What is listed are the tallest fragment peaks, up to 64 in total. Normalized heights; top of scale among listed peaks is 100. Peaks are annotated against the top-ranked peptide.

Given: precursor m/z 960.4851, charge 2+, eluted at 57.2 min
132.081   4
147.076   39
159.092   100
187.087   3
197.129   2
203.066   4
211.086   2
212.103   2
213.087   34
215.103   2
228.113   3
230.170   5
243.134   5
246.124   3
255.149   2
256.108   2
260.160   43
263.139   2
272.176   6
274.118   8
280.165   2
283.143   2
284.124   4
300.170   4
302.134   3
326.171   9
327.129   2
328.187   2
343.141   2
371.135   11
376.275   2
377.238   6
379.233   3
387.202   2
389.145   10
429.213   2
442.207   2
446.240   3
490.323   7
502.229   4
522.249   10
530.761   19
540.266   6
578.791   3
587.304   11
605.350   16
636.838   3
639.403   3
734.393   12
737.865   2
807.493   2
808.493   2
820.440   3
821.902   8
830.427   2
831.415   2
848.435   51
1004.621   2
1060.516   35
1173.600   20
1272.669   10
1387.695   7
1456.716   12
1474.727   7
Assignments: y1 +Q 147.076 | y2 +L 260.160 | y3 +W 446.240 | b1 +(tmt)-F 377.238 | b2 +I 490.323 | b3 +D 605.350 | b4 +E 734.393 | b5 +N 848.435 | b7 +PD 1060.516 | b8 +L 1173.600 | b9 +V 1272.669 | b10 +N(deam) 1387.695 | b11 +S 1474.727 | y2-NH3 243.134 | y3-NH3 429.213 | b5-H2O 830.427 | b5-NH3 831.415 | b11-H2O 1456.716 | a5 820.440 | internal N(deam)S 203.066 | internal NP 212.103 | internal PD 213.087 | internal VN(deam) 215.103 | internal SW-CO 246.124 | internal SW-H2O 256.108 | internal WL-CO 272.176 | internal SW 274.118 | internal VN(deam)S-H2O 284.124 | internal WL 300.170 | internal VN(deam)S 302.134 | internal PDL 326.171 | internal NPD 327.129 | internal DLV 328.187 | internal N(deam)SW-H2O 371.135 | internal SWL 387.202 | internal N(deam)SW 389.145 | internal N(deam)SWL 502.229 | internal PDLVN(deam) 540.266 | imm W 159.092 | whole tag 230.170
Likeliest peptide: (tmt)-FIDENPDLVN(deam)SWLQ
ID confidence: firm, 99%
Mods: a TMT 6/10/11-plex tag on the N-terminus and deamidation on N10; Precursor error: +2.1 ppm; Bonds covered: 12 of 13; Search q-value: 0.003; Protein match: Glycine betaine ABC transporter substrate-binding protein (DQK91_03140, A0A6P1ZJF1); Location: 270-283

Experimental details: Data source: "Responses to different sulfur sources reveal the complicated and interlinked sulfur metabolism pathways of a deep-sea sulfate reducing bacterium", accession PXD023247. Sample species: Oceanidesulfovibrio marinus. The proteins underwent trypsin digestion. The measurements used Q Exactive Plus as the mass spectrometer and HCD for fragmentation.